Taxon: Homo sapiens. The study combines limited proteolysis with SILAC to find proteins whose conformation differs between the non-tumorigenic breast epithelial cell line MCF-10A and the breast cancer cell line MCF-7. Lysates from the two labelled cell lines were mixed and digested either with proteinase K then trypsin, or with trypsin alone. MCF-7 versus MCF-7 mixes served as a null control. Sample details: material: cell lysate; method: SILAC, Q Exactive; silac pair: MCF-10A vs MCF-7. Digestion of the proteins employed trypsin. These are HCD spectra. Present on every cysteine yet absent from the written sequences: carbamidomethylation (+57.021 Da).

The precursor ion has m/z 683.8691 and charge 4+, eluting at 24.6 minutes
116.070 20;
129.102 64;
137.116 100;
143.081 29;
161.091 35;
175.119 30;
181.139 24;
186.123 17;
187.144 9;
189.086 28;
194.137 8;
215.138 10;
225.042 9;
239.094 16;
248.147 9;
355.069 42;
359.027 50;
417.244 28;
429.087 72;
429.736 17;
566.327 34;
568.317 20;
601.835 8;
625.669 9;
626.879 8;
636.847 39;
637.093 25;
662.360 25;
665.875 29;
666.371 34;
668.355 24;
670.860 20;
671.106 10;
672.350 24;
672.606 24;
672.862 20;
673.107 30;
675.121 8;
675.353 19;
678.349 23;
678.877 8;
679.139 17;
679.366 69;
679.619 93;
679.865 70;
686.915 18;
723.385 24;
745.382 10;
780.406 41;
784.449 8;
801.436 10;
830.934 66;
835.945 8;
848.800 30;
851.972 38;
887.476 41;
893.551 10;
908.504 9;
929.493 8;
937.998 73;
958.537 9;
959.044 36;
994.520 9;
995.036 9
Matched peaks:
679.619 → parent-17(4+)
937.998 → y16(2+)
679.865 → parent-17(4+) M+1
679.366 → parent-18(4+)
830.934 → y14(2+)
780.406 → y13(2+)
887.476 → y15(2+)
636.847 → y22(4+)
161.091 → a2
666.371 → y11(2+) M+1
175.119 → y1
848.800 → y22(3+)
665.875 → y11(2+)
417.244 → y3
189.086 → b2
637.093 → y22(4+) M+1
723.385 → y12(2+)
429.736 → b8(2+)
745.382 → b7
625.669 → y16(3+)
929.493 → y16-17(2+)
Peptide: STGKENKITITNDKGRLSKEDIER
Confidence: 90%
Mods: none
Formula: C113H198N36O42
Calculated monoisotopic mass: 2731.4464 Da
Precursor mass error: +0.3 ppm
Protein: Heat shock cognate 71 kDa protein (HSPA8, P11142)
Location: 494-517
Species: Homo sapiens
Measured neutral mass: 2731.447 Da
Order taken from the database: S1-T2, G3-K7, K14-D21, I22-E23